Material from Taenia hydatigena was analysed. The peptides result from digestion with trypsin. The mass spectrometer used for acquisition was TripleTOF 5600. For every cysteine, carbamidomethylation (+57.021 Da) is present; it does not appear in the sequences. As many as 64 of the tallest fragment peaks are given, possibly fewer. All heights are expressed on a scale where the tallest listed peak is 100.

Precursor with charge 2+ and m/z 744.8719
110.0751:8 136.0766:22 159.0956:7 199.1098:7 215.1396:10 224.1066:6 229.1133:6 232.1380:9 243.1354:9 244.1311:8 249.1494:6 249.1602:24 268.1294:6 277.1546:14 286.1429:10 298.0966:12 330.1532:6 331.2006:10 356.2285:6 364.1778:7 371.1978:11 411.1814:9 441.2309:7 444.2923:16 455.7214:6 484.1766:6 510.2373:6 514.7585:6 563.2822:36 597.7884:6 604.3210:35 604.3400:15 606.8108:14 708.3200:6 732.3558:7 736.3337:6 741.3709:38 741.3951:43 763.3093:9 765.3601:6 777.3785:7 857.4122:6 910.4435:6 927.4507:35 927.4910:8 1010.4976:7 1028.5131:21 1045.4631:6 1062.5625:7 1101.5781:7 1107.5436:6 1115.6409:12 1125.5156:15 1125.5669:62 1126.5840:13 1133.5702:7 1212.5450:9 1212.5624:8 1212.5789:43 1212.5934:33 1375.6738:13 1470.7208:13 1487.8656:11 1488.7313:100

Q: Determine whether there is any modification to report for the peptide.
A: No reportable modification.

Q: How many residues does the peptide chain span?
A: 12 amino acid residues.

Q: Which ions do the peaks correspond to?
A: 232.1380 y2; 444.2923 y4; 604.3210 y5; 741.3709 y6; 371.1978 y6²⁺; 927.4507 y7; 1028.5131 y8; 514.7585 y8²⁺; 1125.5669 y9; 563.2822 y9²⁺; 1212.5934 y10; 606.8108 y10²⁺; 1375.6738 y11; 277.1546 b2; 1045.4631 b8; 910.4435 y7-NH3; 455.7214 y7-NH3²⁺; 1010.4976 y8-H2O; 1107.5436 y9-H2O; 597.7884 y10-H2O²⁺; 249.1602 a2; 199.1098 int PT; 298.0966 int HC; 411.1814 int HCI; 484.1766 int WHC; 136.0766 Imm-Y

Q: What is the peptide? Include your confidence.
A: LYSPTWHCIVGR (confidence 99%)

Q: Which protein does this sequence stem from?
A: Dynein light chain (TASK_LOCUS7960, A0A158R9X6, Taenia asiatica), residues 320 to 331; it is shared, with other genes numbering 1.

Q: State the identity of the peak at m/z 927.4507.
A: The peak at m/z 927.4507 belongs to y7, i.e. the last 7 residues (WHCIVGR), charge 1+.

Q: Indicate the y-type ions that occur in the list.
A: y2, y4, y5, y6, y7, y8, y9, y10 and y11.

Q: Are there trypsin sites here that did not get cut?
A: There are none.